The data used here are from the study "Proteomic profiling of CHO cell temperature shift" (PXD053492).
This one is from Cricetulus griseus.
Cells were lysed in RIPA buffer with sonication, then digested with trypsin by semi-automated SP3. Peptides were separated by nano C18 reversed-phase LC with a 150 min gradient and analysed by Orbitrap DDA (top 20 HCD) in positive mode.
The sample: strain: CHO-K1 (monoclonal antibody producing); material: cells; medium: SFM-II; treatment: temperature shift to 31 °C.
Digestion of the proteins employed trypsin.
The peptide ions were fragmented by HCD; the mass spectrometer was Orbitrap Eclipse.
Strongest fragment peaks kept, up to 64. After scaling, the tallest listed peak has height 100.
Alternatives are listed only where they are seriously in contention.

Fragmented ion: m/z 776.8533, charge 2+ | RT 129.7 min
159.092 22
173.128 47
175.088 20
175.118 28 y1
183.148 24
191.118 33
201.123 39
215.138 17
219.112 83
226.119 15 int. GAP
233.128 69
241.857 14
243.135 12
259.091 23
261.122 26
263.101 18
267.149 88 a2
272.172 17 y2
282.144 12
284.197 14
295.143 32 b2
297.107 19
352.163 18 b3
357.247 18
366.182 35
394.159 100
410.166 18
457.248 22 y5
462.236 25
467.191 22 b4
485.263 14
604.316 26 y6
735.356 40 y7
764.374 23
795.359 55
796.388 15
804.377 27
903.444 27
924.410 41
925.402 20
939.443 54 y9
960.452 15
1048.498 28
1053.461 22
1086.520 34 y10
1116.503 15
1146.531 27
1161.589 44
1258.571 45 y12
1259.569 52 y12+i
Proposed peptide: FFGDFGFMFGGAPR (confidence 0.99)
Molecular formula: C76H97N17O17S; Mass error: -3.1 ppm; Cleavages seen: 9 of 13; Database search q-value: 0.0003; Neutral mass: 1551.692 Da; Residues the ladder does not order: G6-F7, G10-A12